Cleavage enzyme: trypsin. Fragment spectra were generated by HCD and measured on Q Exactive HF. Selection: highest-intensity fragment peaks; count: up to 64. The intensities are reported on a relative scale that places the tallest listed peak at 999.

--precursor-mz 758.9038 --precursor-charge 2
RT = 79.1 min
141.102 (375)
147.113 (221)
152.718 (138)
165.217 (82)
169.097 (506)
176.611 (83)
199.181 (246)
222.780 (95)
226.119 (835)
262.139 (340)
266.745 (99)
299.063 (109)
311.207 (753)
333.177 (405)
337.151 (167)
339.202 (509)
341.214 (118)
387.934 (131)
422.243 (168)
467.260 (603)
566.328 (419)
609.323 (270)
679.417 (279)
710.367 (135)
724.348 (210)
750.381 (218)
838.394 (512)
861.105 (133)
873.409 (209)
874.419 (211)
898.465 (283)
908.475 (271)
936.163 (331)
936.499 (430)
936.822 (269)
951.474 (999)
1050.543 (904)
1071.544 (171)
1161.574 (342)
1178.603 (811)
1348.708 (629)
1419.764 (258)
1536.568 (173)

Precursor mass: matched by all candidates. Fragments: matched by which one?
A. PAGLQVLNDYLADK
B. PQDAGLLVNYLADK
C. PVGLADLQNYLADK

A (PAGLQVLNDYLADK).

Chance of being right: 0.99
Peak labels: [(141.102, "a2"), (147.113, "y1"), (169.097, "b2"), (226.119, "b3"), (262.139, "y2"), (311.207, "a4"), (333.177, "y3"), (339.202, "b4"), (467.260, "b5"), (566.328, "b6"), (609.323, "y5"), (679.417, "b7"), (710.367, "y13(2+)"), (724.348, "y6"), (750.381, "p-17(2+)"), (838.394, "y7"), (908.475, "b9"), (951.474, "y8"), (1050.543, "y9"), (1071.544, "b10"), (1161.574, "y10-17"), (1178.603, "y10"), (1348.708, "y12")]